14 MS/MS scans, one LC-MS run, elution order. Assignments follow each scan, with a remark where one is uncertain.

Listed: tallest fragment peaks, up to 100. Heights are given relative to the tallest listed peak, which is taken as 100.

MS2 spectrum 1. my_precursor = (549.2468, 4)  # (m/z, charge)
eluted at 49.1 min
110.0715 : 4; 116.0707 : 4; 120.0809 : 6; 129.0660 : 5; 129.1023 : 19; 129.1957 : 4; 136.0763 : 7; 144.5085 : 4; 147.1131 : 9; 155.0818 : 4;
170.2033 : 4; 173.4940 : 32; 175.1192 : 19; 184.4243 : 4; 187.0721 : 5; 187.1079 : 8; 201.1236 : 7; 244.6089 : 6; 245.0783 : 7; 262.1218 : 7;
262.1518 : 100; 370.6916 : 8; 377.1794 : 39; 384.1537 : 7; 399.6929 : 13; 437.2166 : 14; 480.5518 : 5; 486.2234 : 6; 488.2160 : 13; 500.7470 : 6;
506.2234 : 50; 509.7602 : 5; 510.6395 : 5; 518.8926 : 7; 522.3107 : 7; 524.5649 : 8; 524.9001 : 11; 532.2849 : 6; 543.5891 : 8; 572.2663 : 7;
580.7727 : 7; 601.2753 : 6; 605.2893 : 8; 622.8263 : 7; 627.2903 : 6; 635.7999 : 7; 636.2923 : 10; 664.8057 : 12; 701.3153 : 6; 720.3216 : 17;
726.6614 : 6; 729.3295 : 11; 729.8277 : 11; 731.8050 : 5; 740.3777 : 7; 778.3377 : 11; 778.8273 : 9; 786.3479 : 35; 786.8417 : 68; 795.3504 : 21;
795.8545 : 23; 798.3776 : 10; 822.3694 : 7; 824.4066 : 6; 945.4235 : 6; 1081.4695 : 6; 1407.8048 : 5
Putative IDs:
1) QASDKDDRPFQGEDVEN[+0.9840]SR [probable]
Interpreted peaks: immonium F (120.0809), y1 (175.1192), GE internal (187.0721), y4-H2O 2+ (244.6089), ED internal (245.0783), y2 (262.1518), y3 (377.1794), b4-H2O (384.1537), y4-H2O (488.2160), y4 (506.2234), b10-NH3 2+ (572.2663), b10 2+ (580.7727), y5 (605.2893), b11-H2O 2+ (635.7999), b11-NH3 2+ (636.2923), b12-NH3 2+ (664.8057), y6 (720.3216), b13-NH3 2+ (729.3295), b13-NH3 2+ 13C (729.8277), b14-H2O 2+ (786.3479), b14-NH3 2+ (786.8417), b14 2+ (795.3504), b14 2+ 13C (795.8545), y16-H2O 2+ (945.4235)

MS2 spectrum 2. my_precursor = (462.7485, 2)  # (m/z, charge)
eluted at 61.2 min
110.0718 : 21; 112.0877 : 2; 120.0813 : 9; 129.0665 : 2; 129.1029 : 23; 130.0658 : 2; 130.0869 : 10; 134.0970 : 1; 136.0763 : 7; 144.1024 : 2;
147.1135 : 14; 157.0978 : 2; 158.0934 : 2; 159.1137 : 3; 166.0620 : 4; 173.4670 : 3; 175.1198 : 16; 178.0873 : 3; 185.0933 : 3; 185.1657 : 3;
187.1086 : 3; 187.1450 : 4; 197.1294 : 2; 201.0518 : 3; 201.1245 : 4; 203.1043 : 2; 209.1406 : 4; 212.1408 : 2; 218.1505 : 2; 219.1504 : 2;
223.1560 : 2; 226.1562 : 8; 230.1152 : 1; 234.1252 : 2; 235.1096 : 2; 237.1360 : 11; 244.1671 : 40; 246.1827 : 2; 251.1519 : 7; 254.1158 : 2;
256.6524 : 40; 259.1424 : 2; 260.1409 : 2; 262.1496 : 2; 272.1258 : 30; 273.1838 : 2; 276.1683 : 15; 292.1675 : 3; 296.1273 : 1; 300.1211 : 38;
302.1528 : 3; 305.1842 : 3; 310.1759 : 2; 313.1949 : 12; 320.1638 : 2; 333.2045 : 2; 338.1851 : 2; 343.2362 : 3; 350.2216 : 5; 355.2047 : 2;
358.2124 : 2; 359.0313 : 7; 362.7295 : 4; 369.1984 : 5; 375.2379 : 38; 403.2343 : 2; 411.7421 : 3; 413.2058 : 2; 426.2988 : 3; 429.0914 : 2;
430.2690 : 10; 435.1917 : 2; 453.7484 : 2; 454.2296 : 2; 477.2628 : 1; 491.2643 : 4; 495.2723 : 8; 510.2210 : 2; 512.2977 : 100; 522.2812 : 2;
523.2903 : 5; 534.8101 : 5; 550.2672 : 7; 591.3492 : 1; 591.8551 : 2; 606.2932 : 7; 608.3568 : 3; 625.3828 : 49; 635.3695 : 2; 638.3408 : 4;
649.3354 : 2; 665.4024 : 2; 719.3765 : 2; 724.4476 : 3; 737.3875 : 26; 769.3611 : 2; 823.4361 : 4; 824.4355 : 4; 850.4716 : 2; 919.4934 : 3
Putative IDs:
1) [+27.9949]-GDVIHVTR [probable]
Interpreted peaks: immonium H (110.0718), immonium R-NH3 (112.0877), y1-NH3 (158.0934), y1 (175.1198), b2 (201.0518), VT internal (201.1245), HV-CO internal (209.1406), IH-CO internal (223.1560), HV internal (237.1360), IH internal (251.1519), y4 2+ (256.6524), y2-NH3 (259.1424), a3 (272.1258), y2 (276.1683), b3 (300.1211), y5 2+ (313.1949), HVT internal (338.1851), VIH internal (350.2216), y3-NH3 (358.2124), y6 2+ (362.7295), y3 (375.2379), b4 (413.2058), prec-H2O 2+ (453.7484), y4-NH3 (495.2723), y4 (512.2977), b5 (550.2672), y5-NH3 (608.3568), y5 (625.3828), b6 (649.3354), y6 (724.4476)

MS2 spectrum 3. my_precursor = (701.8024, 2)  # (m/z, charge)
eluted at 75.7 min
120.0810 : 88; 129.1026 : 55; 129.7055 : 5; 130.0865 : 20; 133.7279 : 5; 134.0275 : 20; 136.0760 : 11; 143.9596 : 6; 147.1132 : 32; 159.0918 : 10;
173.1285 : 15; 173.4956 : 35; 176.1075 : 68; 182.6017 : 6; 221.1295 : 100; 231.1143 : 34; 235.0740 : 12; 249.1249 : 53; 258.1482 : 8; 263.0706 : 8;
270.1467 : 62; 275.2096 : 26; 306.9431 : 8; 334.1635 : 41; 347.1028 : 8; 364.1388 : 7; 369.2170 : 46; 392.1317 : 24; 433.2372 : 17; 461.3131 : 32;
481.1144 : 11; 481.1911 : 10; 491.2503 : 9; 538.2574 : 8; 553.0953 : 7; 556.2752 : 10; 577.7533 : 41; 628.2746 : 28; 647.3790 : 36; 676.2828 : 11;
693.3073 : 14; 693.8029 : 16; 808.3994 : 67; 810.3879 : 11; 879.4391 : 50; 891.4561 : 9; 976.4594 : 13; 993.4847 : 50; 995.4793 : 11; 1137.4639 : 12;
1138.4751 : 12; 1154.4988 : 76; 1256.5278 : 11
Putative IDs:
1) FTC[+58.0055]NAC[+58.0055]GESVKK [secure]
Interpreted peaks: immonium F (120.0810), y1-H2O (129.1026), y1-NH3 (130.0865), y1 (147.1132), a2 (221.1295), b2-H2O (231.1143), b2 (249.1249), TC[+58.0055] internal (263.0706), y2 (275.2096), C[+58.0055]NA internal (347.1028), b3-H2O (392.1317), y4 (461.3131), y10 2+ (577.7533), y11 2+ (628.2746), y6 (647.3790), prec-NH3 2+ (693.3073), prec-NH3 2+ 13C (693.8029), y7 (808.3994), y8 (879.4391), y9-NH3 (976.4594), y9 (993.4847), y10-NH3 (1137.4639), y10-NH3 13C (1138.4751), y10 (1154.4988), b11 (1256.5278)

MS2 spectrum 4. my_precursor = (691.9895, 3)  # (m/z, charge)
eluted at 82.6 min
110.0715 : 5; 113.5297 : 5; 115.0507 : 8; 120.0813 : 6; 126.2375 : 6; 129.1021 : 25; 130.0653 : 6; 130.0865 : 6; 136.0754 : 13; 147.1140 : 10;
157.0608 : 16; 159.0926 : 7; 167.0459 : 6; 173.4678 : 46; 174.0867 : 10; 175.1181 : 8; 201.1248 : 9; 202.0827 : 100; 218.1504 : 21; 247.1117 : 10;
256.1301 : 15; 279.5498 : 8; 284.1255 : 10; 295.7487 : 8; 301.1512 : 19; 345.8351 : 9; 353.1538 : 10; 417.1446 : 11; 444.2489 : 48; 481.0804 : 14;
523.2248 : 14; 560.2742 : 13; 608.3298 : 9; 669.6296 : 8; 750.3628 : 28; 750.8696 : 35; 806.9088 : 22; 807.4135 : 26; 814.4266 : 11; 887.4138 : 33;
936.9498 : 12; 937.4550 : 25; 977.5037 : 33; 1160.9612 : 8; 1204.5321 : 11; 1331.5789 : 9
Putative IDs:
1) SNVC[+58.0055]IN[+0.9840]GNHVYLEQPEAK [favoured]
2) SNVC[+58.0055]INGN[+0.9840]HVYLEQPEAK [outside chance]
Interpreted peaks for the leading candidate: immonium H (110.0715), y1-H2O (129.1021), y1-NH3 (130.0865), immonium Y (136.0754), y1 (147.1140), a2 (174.0867), y2-NH3 (201.1248), b2 (202.0827), y2 (218.1504), b3-NH3 (284.1255), b3 (301.1512), y4 (444.2489), y13 2+ (750.3628), y13 2+ 13C (750.8696), y14 2+ (806.9088), y14 2+ 13C (807.4135), y7 (814.4266), y15 2+ (887.4138), y16 2+ (936.9498), y16 2+ 13C (937.4550), y8 (977.5037)

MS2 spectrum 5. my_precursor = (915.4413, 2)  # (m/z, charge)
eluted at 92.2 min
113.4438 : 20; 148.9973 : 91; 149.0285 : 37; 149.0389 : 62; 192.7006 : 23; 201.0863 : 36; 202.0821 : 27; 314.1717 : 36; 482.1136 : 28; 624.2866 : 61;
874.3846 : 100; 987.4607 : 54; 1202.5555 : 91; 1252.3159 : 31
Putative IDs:
1) EALNSLSQLSYSTSS[+27.9949]SK [outside chance]
2) EALNSLSQLSYSTSSS[+27.9949]K [outside chance]
3) EALNSLSQLSYS[+27.9949]TSSSK [outside chance]
4) EALNSLSQLSYSTS[+27.9949]SSK [outside chance]
Interpreted peaks for the leading candidate: b2 (201.0863), NS internal (202.0821), b3 (314.1717), y6 (624.2866), y8 (874.3846), y9 (987.4607), y11 (1202.5555)

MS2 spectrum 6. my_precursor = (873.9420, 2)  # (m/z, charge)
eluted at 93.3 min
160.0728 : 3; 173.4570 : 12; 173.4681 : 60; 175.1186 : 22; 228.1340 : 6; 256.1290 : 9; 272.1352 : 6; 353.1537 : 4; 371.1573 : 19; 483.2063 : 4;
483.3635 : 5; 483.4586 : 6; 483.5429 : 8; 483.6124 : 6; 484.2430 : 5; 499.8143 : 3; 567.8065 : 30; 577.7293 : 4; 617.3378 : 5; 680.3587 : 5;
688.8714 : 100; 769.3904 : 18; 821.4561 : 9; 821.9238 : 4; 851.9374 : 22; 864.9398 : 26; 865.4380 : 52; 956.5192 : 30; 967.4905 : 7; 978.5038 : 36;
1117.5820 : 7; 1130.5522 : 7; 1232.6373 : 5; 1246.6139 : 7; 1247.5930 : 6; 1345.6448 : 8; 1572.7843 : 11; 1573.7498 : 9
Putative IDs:
1) [+27.9949]-NLDIERPTYTNLNR [favoured]
Interpreted peaks: y1 (175.1186), a2 (228.1340), b2 (256.1290), y2-NH3 (272.1352), b3 (371.1573), b4 (484.2430), y9 2+ (567.8065), y5 (617.3378), y11-NH3 2+ (680.3587), y11 2+ (688.8714), b6 (769.3904), prec-H2O 2+ (864.9398), prec-NH3 2+ (865.4380), b8 (967.4905), y8 (978.5038), y9-NH3 (1117.5820), b9 (1130.5522), y10-NH3 (1246.6139), b11 (1345.6448), b13 (1572.7843)

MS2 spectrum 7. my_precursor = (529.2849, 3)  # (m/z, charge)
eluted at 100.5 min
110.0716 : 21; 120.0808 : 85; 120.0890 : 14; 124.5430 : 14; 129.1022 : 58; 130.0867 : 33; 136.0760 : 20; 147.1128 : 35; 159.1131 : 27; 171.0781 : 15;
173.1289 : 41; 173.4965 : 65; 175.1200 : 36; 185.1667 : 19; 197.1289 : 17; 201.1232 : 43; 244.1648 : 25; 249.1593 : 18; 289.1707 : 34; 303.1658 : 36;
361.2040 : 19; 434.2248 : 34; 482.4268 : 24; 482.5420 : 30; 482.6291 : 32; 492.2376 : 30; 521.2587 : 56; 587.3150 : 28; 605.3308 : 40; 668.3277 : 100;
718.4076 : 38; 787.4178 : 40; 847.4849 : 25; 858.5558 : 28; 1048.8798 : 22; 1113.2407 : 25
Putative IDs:
1) HK[+226.0776]IISIFSGTEK [probable]
Interpreted peaks: immonium H (110.0716), immonium F (120.0808), y1-H2O (129.1022), y1-NH3 (130.0867), y1 (147.1128), IS-CO internal (173.1289), IS internal (201.1232), b3 2+ (303.1658), y4 (434.2248), b2 (492.2376), y5 (521.2587), b3-H2O (587.3150), b3 (605.3308), y6 (668.3277), b4 (718.4076)

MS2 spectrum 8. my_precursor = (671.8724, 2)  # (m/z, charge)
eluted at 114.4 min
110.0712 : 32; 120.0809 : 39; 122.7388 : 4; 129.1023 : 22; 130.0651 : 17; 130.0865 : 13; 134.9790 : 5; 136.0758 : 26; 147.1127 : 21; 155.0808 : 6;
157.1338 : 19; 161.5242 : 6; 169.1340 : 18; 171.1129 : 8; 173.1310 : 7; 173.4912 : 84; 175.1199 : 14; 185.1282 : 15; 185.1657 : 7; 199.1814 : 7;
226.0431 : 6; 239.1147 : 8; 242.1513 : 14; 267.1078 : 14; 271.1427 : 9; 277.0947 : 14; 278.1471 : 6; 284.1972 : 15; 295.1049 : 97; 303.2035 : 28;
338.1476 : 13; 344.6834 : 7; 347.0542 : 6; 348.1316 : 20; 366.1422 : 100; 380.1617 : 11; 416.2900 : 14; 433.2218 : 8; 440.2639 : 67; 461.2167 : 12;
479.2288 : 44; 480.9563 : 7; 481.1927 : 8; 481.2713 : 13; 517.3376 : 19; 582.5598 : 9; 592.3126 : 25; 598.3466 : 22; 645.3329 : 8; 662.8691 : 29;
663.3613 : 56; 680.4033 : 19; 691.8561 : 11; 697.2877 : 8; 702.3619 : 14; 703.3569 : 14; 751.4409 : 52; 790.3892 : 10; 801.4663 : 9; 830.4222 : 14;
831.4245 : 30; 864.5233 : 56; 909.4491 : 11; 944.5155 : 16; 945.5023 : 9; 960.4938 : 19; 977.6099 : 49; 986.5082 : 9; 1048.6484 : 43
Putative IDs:
1) [+27.9949]-EHALLAYTLGVK [probable]
Interpreted peaks: immonium H (110.0712), y1-H2O (129.1023), y1-NH3 (130.0865), immonium Y (136.0758), y1 (147.1127), AL-CO internal (157.1338), LG internal (171.1129), AL internal (185.1282), a2 (267.1078), b2-H2O (277.0947), b2 (295.1049), y3 (303.2035), a3 (338.1476), b3-H2O (348.1316), b3 (366.1422), y4 (416.2900), b4-H2O (461.2167), b4 (479.2288), y5 (517.3376), b5 (592.3126), b6-H2O (645.3329), prec-H2O 2+ (662.8691), prec-NH3 2+ (663.3613), y6 (680.4033), y7 (751.4409), y8 (864.5233), b8-H2O (909.4491), y9 (977.6099), y10 (1048.6484)

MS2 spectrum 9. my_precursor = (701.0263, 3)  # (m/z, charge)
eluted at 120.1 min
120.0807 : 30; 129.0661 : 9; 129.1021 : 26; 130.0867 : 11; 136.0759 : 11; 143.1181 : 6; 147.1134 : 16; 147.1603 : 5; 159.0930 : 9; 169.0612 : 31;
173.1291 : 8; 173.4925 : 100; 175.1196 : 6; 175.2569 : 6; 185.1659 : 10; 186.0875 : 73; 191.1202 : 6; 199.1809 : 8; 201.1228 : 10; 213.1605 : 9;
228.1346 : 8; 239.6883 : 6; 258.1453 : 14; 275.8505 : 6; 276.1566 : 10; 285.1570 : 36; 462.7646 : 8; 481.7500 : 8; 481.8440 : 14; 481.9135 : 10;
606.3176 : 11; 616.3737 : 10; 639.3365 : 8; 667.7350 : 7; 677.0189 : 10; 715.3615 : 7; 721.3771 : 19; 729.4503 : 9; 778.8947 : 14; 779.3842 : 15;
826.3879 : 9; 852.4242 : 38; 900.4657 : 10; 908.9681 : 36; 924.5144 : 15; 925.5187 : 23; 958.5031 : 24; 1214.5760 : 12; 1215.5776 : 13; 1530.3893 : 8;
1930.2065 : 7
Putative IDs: no reliable match

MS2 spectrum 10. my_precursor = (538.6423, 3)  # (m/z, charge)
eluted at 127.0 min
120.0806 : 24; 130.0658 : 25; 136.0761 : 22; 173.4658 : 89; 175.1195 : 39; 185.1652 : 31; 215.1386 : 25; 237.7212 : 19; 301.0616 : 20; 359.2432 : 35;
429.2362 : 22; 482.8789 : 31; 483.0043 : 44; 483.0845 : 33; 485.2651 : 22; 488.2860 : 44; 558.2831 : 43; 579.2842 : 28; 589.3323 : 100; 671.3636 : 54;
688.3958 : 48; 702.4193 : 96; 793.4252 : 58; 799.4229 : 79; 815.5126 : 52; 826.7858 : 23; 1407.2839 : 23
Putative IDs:
1) K[+58.0055]ELELQILTEAIR [favoured]
Interpreted peaks: y1 (175.1195), LT internal (215.1386), y3 (359.2432), b3 (429.2362), ELEL internal (485.2651), y4 (488.2860), b4 (558.2831), y5 (589.3323), b5 (671.3636), y6 (702.4193), b6 (799.4229), y7 (815.5126)

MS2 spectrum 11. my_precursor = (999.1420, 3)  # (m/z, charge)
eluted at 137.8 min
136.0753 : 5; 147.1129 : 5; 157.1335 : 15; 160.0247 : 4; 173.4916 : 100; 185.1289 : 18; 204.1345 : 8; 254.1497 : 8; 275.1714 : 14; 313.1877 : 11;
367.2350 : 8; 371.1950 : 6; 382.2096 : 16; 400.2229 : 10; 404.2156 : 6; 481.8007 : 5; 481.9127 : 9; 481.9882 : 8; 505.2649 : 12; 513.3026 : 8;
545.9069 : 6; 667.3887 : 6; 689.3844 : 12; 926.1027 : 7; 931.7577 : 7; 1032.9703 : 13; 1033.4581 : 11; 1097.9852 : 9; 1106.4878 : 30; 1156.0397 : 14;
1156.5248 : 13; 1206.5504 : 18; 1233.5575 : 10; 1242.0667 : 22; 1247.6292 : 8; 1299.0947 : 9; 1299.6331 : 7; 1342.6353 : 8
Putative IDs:
1) ALQSLATVFSSSGYQGETDLNDAITEAGK with a sodium ion in place of a proton (+21.982 Da) (unlocalised) [probable]
Interpreted peaks: immonium Y (136.0753), y1 (147.1129), a2 (157.1335), b2 (185.1289), y2 (204.1345), y3 (275.1714), b3 (313.1877), b4-H2O (382.2096), b4 (400.2229), y4 (404.2156), y5 (505.2649), b5 (513.3026), b7-H2O (667.3887), y7 (689.3844), y21-NH3 2+ (1097.9852), y21 2+ (1106.4878), y23 2+ (1206.5504), y24-NH3 2+ (1233.5575), y24 2+ (1242.0667), y12 (1247.6292)

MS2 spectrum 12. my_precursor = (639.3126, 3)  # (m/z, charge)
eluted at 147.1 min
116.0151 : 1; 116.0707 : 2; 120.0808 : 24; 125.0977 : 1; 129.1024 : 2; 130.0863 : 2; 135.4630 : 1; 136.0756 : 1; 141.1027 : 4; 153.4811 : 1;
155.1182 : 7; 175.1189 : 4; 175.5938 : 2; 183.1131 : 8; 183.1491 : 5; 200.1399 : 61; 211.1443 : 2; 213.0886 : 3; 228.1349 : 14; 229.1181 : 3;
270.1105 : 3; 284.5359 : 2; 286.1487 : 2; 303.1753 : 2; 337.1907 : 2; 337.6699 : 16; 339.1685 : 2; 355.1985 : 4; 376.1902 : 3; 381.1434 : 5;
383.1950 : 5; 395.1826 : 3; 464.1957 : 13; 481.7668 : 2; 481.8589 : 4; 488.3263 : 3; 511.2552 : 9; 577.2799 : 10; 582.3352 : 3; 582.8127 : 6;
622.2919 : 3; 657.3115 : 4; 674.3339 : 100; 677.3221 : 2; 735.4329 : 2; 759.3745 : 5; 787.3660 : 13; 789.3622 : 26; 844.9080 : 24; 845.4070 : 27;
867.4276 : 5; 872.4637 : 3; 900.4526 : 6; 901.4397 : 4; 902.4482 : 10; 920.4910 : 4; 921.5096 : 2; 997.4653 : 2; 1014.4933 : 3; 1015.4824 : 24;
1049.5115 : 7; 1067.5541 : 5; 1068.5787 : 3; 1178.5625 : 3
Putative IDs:
1) NIPN[+0.9840]GLQEFLDPLC[+58.0055]QR [probable]
Interpreted peaks: immonium F (120.0808), y1 (175.1189), IP-CO internal (183.1491), a2 (200.1399), IP internal (211.1443), PN[+0.9840] internal (213.0886), b2 (228.1349), LD internal (229.1181), PN[+0.9840]G internal (270.1105), y2-NH3 (286.1487), y2 (303.1753), y5 2+ (337.6699), FLD internal (376.1902), IPN[+0.9840]G internal (383.1950), y6 2+ (395.1826), y3 (464.1957), PN[+0.9840]GLQ internal (511.2552), y4 (577.2799), y5-NH3 (657.3115), y5 (674.3339), y13-H2O 2+ (787.3660), y6 (789.3622), y14 2+ (844.9080), y14 2+ 13C (845.4070), b8 (867.4276), y15 2+ (901.4397), y7 (902.4482), b9-NH3 (997.4653), b9 (1014.4933), y8 (1049.5115), y9 (1178.5625)

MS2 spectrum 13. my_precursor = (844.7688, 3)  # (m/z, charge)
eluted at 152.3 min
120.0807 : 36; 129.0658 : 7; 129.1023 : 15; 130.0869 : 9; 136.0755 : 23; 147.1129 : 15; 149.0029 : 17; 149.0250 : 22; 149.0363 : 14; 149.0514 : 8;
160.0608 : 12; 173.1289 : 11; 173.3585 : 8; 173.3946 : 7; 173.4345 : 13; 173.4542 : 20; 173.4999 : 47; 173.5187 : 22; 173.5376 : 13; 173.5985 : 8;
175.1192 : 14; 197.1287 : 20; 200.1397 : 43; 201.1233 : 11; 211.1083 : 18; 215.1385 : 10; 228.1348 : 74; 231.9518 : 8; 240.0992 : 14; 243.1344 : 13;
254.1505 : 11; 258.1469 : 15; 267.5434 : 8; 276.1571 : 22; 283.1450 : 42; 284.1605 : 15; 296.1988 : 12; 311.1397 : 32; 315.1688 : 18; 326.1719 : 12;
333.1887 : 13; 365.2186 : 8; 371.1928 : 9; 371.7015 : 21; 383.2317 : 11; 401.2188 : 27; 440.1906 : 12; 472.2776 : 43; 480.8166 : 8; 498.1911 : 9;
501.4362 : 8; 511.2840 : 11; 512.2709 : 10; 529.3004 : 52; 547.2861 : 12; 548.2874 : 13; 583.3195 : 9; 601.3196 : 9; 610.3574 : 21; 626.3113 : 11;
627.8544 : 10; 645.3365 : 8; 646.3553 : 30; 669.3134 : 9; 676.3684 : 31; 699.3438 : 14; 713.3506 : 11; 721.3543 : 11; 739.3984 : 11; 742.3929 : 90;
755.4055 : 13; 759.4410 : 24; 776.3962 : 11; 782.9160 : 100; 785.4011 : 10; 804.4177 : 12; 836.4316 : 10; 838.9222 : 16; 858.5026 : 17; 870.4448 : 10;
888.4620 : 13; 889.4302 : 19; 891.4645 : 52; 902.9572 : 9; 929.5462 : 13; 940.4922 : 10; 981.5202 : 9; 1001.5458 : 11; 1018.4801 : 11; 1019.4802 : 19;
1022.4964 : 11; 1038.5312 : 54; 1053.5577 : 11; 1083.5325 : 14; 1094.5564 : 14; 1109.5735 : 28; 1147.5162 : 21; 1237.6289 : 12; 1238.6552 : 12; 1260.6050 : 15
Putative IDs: no reliable match

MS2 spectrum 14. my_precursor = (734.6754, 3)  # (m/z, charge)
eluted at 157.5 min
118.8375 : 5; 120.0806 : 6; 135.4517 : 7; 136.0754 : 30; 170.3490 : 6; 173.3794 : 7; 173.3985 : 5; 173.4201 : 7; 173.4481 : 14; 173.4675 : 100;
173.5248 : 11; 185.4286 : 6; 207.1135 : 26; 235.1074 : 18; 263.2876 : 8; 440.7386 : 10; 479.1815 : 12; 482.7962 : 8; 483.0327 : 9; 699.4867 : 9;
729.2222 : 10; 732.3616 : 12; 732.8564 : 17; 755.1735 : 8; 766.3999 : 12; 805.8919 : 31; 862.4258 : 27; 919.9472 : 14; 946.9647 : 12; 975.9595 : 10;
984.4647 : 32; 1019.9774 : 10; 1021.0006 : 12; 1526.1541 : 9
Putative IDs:
1) YAEDIFGELFTQANTFASR + a sodium ion in place of a proton (+21.982 Da) (site open) [uncertain]
Interpreted peaks: immonium F (120.0806), immonium Y (136.0754), a2 (207.1135), b2 (235.1074), b4 (479.1815), y13 2+ (732.3616), y7 (766.3999), y14 2+ (805.8919), y15 2+ (862.4258), y16 2+ (919.9472), y17-NH3 2+ (975.9595), y17 2+ (984.4647), y18 2+ (1019.9774)

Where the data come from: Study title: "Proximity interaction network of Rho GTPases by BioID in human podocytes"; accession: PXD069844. The sample comes from Homo sapiens. BioID proximity labelling in immortalized human podocytes with BirA-tagged RhoA, Rac1 and Cdc42 baits. Baits cover wild-type, nucleotide-free and constitutively active forms to map interactors of each nucleotide state. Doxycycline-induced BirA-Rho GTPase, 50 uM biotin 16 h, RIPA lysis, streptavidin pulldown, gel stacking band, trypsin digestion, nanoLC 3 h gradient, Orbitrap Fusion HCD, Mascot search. Recorded for this sample: material: immortalized podocytes, streptavidin pulldown; treatment: BioID bait Rac1; genotype: nucleotide-free mutant. The digest was prepared with trypsin. MS instrument: Orbitrap Fusion.